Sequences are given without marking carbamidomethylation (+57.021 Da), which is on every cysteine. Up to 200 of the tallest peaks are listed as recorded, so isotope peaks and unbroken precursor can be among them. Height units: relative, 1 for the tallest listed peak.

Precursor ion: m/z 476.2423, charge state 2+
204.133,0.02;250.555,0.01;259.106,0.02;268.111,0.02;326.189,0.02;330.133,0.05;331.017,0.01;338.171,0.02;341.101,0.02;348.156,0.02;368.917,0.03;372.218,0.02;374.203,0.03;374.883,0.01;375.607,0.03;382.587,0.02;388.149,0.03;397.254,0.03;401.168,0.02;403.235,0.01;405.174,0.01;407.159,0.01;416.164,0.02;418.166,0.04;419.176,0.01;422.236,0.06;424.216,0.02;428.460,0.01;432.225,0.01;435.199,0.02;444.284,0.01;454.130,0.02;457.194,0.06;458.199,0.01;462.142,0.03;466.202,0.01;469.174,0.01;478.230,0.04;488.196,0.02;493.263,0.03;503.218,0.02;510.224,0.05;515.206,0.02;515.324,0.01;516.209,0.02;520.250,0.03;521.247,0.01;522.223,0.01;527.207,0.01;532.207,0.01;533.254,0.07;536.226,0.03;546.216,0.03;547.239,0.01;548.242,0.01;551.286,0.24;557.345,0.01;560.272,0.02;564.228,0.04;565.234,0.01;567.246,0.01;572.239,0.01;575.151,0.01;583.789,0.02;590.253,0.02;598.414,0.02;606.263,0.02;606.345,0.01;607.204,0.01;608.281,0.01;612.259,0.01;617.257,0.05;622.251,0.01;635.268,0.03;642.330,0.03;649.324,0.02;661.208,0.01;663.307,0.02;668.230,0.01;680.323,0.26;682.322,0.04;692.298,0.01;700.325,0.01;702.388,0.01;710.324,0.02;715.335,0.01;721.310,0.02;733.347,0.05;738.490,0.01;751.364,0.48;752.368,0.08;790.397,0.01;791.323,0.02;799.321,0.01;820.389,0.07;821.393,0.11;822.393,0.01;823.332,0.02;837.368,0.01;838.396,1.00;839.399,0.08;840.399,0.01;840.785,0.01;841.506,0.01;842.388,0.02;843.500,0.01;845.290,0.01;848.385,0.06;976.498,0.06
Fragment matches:
m/z 204.133: y2 +GK
m/z 422.236: y4 +FA
m/z 551.286: y5 +E
m/z 680.323: y6 +E
m/z 751.364: y7 +A
m/z 838.396: y8 +S
m/z 663.307: y6-17
m/z 733.347: y7-18
m/z 820.389: y8-18
m/z 348.156: int EFA
m/z 405.174: int EFAG
m/z 752.368: y7 13C
m/z 839.399: y8 13C
m/z 840.399: y8 13C2
Peptide matches: {"ISAEEFAGK": "almost certain, 99%"}
Calculated mass: 950.4709 Da
Mass error: -0.9 ppm
Intensity explained: 55%
Bonds covered: 6 of 8
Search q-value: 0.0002
Observed mass: 950.470 Da
Order not fixed by the main ion series: F6-A7, G8-K9

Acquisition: The sample was taken from Flavobacterium johnsoniae. Peptides were produced with trypsin as the protease. Data acquired on timsTOF Pro.